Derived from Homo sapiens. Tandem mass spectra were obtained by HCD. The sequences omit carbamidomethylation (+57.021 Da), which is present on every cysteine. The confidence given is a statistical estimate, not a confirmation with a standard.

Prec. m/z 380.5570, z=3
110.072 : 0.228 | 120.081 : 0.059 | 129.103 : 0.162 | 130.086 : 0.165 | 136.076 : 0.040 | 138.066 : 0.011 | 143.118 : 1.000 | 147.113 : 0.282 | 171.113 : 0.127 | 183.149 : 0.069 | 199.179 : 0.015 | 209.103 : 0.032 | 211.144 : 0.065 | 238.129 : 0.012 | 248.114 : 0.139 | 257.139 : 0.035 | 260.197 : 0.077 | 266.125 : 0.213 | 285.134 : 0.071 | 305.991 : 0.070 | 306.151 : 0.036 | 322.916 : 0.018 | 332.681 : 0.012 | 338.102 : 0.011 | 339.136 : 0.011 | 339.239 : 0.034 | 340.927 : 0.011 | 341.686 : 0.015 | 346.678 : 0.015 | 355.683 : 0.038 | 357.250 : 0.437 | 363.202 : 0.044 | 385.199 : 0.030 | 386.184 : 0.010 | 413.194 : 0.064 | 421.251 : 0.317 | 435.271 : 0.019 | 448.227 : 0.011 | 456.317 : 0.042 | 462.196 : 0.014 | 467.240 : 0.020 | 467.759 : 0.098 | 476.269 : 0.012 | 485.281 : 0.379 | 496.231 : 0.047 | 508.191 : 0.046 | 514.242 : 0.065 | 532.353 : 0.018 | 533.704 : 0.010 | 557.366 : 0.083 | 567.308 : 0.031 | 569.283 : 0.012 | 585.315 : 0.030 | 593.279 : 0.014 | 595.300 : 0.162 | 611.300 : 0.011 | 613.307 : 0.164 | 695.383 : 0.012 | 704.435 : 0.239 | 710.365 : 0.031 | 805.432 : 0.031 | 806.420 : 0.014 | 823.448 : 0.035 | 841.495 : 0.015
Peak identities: [(147.113, "y1 +K"), (260.197, "y2 +L"), (357.250, "y3 +P"), (456.317, "y4 +V"), (557.366, "y5 +T"), (704.435, "y6 +F"), (841.495, "y7 +H"), (421.251, "y7++"), (485.281, "y9++ +GA"), (171.113, "b2 +GL"), (129.103, "y1-H2O"), (130.086, "y1-NH3"), (339.239, "y3-H2O"), (143.118, "a2"), (183.149, "int(PL-CO)"), (209.103, "int(AH)"), (211.144, "int(PL)"), (257.139, "int(HF-CO)"), (266.125, "int(GAH)"), (285.134, "int(HF)"), (386.184, "int(HFT)"), (413.194, "int(GAHF)"), (110.072, "imm(H)"), (120.081, "imm(F)")]
Candidates:
1. GLGAHFTVPLK (almost certain, 99%)
Modified residues: none | Mass error: -0.6 ppm | Intensity explained: 75% | Bonds covered: 8 of 10 | Protein: Transmembrane protein 223 (TMEM223, A0PJW6) | Observed mass: 1138.649 Da | Order not shown by the fragments: G1-L2, G3-A4